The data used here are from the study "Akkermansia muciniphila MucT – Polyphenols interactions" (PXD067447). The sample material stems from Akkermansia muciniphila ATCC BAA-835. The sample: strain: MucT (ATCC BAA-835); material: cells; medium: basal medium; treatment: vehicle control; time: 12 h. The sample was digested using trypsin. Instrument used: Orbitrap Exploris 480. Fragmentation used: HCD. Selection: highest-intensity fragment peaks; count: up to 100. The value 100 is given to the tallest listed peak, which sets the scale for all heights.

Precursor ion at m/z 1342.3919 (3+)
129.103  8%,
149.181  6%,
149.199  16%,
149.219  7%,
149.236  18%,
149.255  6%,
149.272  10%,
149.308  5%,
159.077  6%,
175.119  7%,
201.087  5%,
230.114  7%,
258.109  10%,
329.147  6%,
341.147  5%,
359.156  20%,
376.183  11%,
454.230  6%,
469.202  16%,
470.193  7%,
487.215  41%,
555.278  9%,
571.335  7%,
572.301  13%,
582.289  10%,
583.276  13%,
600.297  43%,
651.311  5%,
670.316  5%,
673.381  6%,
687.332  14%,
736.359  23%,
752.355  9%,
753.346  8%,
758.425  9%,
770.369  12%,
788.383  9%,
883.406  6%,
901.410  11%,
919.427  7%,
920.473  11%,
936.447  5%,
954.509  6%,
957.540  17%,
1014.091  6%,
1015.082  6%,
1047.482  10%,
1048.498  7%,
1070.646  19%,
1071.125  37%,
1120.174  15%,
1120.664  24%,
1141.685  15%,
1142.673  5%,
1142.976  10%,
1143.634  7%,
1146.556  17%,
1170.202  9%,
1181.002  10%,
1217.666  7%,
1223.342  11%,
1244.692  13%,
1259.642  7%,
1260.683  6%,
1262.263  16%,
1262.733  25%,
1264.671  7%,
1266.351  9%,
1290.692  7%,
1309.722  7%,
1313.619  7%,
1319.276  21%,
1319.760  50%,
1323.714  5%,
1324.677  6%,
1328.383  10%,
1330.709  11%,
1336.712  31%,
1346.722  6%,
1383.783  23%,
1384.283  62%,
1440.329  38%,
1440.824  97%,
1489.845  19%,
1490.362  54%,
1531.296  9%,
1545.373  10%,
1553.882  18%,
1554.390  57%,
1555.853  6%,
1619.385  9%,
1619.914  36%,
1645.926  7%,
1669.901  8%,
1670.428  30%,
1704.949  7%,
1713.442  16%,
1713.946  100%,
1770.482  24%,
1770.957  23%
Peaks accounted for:
159.077	b2
175.119	y1
201.087	internal-AE
230.114	b3
258.109	internal-EQ
329.147	internal-AEQ
341.147	b4-18
359.156	b4
469.202	b5-18
470.193	b5-17
487.215	b5
582.289	b6-18
583.276	b6-17
600.297	b6
670.316	b7-17
673.381	y12(2+)
687.332	b7
736.359	y6
758.425	y14(2+)
770.369	b8-18
788.383	b8
901.410	b9-18
919.427	b9
920.473	y8
957.540	y17(2+)
1014.091	y18(2+)
1047.482	b10
1070.646	y19(2+)
1120.174	y20(2+)
1146.556	b11
1244.692	y11
1259.642	b12
1319.276	y24(2+)
1336.712	precursor-17(3+)
1383.783	y25(2+)
1384.283	y25(2+) 13C
1440.329	y26(2+)
1440.824	y13-18
1489.845	y27(2+)
1545.373	y28-17(2+)
1553.882	y28(2+)
1554.390	y28(2+) 13C
1619.385	y29(2+)
1669.901	y30(2+)
1704.949	y31-17(2+)
1713.442	y31(2+)
Best candidate: TGAEQISTMQVLENGQVVLIRLEGITPVKALPYETAR (confidence 90%)
Monoisotopic mass: 4024.1667 Da
Mass error: -3.2 ppm
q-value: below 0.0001
Source protein: Uncharacterized protein (Amuc_1599, B2ULN2)
Precursor neutral mass: 4024.154 Da